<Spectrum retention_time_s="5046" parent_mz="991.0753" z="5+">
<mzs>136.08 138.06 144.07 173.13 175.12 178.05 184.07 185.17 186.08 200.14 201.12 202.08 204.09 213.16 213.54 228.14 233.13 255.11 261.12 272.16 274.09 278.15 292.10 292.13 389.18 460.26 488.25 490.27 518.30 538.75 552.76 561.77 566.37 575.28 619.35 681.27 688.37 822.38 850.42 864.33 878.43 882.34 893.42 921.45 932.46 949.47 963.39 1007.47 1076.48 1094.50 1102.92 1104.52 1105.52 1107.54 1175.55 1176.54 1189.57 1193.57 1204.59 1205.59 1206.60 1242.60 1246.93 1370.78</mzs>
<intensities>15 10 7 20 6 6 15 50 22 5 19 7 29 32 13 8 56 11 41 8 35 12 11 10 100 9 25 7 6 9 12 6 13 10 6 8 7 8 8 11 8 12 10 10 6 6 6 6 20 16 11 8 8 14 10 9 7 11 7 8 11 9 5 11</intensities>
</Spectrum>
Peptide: no reliable match
Observed mass: 4950.340 Da

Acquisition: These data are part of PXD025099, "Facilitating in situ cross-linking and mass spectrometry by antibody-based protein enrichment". The analysed material came from Homo sapiens. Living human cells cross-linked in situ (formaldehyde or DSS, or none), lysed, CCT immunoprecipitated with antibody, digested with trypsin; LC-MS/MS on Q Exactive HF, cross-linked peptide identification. Conditions of this sample: material: cells; treatment: in situ cross-linking with DSS; extract: anti-CCT antibody immunoprecipitation. Proteins were subjected to digestion with trypsin. Acquisition details: instrument Q Exactive HF, fragmentation HCD.